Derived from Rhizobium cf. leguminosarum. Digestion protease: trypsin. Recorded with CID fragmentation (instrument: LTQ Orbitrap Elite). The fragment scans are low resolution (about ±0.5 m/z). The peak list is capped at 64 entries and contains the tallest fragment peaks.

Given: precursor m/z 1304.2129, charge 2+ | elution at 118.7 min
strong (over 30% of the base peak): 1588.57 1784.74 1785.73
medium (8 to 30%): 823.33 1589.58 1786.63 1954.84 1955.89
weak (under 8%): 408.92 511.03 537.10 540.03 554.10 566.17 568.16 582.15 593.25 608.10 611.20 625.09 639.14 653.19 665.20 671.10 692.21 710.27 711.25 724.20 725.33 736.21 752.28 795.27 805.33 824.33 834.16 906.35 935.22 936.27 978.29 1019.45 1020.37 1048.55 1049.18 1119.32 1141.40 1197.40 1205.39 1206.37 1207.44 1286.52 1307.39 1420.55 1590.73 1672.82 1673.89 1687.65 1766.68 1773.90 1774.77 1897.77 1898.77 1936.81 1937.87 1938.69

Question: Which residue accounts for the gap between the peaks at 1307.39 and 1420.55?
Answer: The gap is 113.16, which matches leucine or isoleucine (L/I), residue mass 113.08.

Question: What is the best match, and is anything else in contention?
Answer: VVGAAIAAGLPVPALTSALTYFDAYR
Estimated confidence: secure, 99%
Alternative assignments: n/a

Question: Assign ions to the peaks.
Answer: a7 554.10 | b7 582.15 | a8 625.09 | b8 653.19 | y5 671.10 | b9-H2O 692.21 | b9 710.27 | b9 isotope 711.25 | a10 795.27 | b10-H2O 805.33 | b10 823.33 | b10 isotope 824.33 | y6 834.16 | y7 935.22 | y7 isotope 936.27 | b12 1019.45 | b12 isotope 1020.37 | y9 1119.32 | y10 1206.37 | y10 isotope 1207.44 | y11 1307.39 | y12 1420.55 | y14 1588.57 | y14 isotope 1589.58 | b19 1672.82 | b19 isotope 1673.89 | y16-H2O 1766.68 | b20 1773.90 | b20 isotope 1774.77 | y16 1784.74 | y16 isotope 1785.73 | y17 1897.77 | y17 isotope 1898.77 | y18 1954.84 | y18 isotope 1955.89

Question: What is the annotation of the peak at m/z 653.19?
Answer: The peak at m/z 653.19 comes from b8, that is, the first 8 residues (VVGAAIAA), charge 1+.

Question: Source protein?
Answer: NADP-dependent phosphogluconate dehydrogenase (gndA, A0ACD5FBE3, Rhizobium leguminosarum), residues 417 to 442 (shared; other genes: 6).